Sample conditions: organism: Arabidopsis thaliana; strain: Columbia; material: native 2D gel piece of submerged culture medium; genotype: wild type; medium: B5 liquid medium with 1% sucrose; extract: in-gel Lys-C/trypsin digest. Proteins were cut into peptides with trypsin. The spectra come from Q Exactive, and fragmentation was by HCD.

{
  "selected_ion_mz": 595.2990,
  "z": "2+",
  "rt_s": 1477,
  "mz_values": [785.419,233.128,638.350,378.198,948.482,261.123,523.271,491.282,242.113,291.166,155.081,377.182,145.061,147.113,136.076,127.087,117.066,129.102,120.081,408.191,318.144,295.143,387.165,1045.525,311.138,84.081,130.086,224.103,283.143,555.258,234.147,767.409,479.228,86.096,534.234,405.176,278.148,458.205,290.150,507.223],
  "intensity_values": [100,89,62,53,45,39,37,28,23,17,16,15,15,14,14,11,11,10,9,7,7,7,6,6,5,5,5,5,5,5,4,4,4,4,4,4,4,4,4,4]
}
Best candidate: SGPYFFISGSK
Confidence in the match: confident
Not ruled out: none in contention
Monoisotopic mass: 1188.5815 Da
Precursor mass error: +1.6 ppm
Cleavages seen: 9 of 10
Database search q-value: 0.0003
From protein: Early nodulin-like protein 13 (ENODL13, Q8LC95)
Neutral mass: 1188.583 Da
Explained peaks: 147.113 = y1 +K, 234.147 = y2 +S, 291.166 = y3 +G, 378.198 = y4 +S, 491.282 = y5 +I, 638.350 = y6 +F, 785.419 = y7 +F, 948.482 = y8 +Y, 1045.525 = y9 +P, 523.271 = y9++, 145.061 = b2 +SG, 242.113 = b3 +P, 405.176 = b4 +Y, 129.102 = y1-H2O, 130.086 = y1-NH3, 767.409 = y7-H2O, 224.103 = b3-H2O, 387.165 = b4-H2O, 534.234 = b5-H2O, 117.066 = a2, 377.182 = a4, 127.087 = internal-GP-CO, 155.081 = internal-GP, 233.128 = internal-PY-CO, 261.123 = internal-PY, 283.143 = internal-YF-CO, 295.143 = internal-FF, 311.138 = internal-YF, 318.144 = internal-GPY, 408.191 = internal-PYF, 458.205 = internal-YFF, 555.258 = internal-PYFF, 84.081 = immonium K-NH3, 86.096 = immonium L/I, 120.081 = immonium F, 136.076 = immonium Y